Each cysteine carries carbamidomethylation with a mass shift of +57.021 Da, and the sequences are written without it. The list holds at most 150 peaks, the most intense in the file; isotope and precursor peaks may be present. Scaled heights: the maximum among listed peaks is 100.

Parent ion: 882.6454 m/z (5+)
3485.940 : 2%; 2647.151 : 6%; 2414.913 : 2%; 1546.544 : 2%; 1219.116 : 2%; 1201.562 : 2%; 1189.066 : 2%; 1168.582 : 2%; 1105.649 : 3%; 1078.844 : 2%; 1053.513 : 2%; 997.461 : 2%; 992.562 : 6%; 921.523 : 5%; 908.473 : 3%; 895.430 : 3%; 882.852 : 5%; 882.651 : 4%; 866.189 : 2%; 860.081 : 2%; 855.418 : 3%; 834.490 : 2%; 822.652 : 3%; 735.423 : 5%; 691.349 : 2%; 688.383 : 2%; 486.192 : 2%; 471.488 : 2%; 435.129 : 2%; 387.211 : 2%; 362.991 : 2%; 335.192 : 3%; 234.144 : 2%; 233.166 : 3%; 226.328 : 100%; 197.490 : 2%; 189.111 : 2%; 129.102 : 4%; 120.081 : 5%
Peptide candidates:
1) FLSHCLLVTLACHHPGDFTPAMHASLDKFLASVSTVLTSK - 60%
Observed mass: 4408.191 Da
Assigned peaks: 120.081 immonium F | 129.102 y1-H2O | 233.166 a2 | 234.144 y2 | 335.192 y3 | 735.423 y7 | 834.490 y8 | 882.651 parent⁵⁺ | 882.852 parent⁵⁺ 13C | 921.523 y9 | 992.562 y10 | 1053.513 b18²⁺ | 1105.649 y11

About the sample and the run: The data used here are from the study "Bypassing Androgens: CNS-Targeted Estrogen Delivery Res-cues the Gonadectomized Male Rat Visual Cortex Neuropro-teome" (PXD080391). This one is from Rattus norvegicus. Conditions of this sample: strain: Brown Norway; material: visual cortex; treatment: orchiectomy. Digestion was done with trypsin. The peptides were measured on Orbitrap Exploris 480.